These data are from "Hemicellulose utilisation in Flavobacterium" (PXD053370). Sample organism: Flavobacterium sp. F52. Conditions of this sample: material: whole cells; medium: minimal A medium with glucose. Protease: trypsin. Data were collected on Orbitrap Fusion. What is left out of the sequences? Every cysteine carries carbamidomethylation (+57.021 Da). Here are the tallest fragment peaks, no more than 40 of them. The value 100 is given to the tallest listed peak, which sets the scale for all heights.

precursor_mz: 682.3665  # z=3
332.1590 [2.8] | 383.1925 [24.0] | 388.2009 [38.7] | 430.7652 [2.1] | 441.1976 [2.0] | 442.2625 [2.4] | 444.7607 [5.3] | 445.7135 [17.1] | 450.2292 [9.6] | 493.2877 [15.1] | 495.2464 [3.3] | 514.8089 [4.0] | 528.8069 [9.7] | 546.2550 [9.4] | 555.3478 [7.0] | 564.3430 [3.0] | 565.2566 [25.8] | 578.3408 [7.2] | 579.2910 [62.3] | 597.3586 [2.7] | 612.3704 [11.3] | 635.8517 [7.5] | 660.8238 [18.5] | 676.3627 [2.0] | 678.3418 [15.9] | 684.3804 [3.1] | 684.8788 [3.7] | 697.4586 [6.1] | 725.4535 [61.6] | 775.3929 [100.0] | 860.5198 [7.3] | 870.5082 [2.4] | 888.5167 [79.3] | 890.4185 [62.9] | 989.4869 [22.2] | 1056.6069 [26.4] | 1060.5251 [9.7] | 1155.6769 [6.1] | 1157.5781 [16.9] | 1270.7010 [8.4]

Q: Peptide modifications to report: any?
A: No, none.

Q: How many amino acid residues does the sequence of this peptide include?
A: The peptide has 19 residues.

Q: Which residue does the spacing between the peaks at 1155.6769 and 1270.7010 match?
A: The gap comes to 115.0241. The residue that fits is aspartate (D), residue mass 115.0269.

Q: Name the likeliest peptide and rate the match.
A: KIAELGIYPAVDPLDSTSR
P(correct): 0.99

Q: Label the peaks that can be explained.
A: 450.2292 is y_4, 565.2566 is y_5 +D, 678.3418 is y_6 +L, 775.3929 is y_7 +P, 388.2009 is y_7^2, 890.4185 is y_8 +D, 445.7135 is y_8^2, 989.4869 is y_9 +V, 495.2464 is y_9^2, 1060.5251 is y_10 +A, 1157.5781 is y_11 +P, 579.2910 is y_11^2, 660.8238 is y_12^2 +Y, 442.2625 is b_4, 555.3478 is b_5 +L, 612.3704 is b_6 +G, 725.4535 is b_7 +I, 888.5167 is b_8 +Y, 444.7607 is b_8^2, 493.2877 is b_9^2 +P, 1056.6069 is b_10 +A, 528.8069 is b_10^2, 1155.6769 is b_11 +V, 578.3408 is b_11^2, 1270.7010 is b_12 +D, 635.8517 is b_12^2, 684.3804 is b_13^2 +P, 870.5082 is b_8-H2O, 697.4586 is a_7, 860.5198 is a_8, 676.3627 is precursor-H2O^3, 332.1590 is int. YPA, 383.1925 is int. PAVD, 441.1976 is int. DPLD, 684.8788 is b_13^2 M+1

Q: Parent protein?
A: ATP synthase subunit beta (atpD, A0AA94F4H5, Flavobacterium columnare), residues 364 to 382; it is shared, with other genes numbering 1.

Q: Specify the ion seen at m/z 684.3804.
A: m/z 684.3804 is labelled b_13^2, which refers to the first 13 residues (KIAELGIYPAVDP), charge 2+.

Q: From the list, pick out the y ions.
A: y4, y5, y6, y7, y8, y9, y10, y11 and y12.

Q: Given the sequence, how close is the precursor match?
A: A theoretical m/z of 682.3686 puts the error at -3.1 ppm.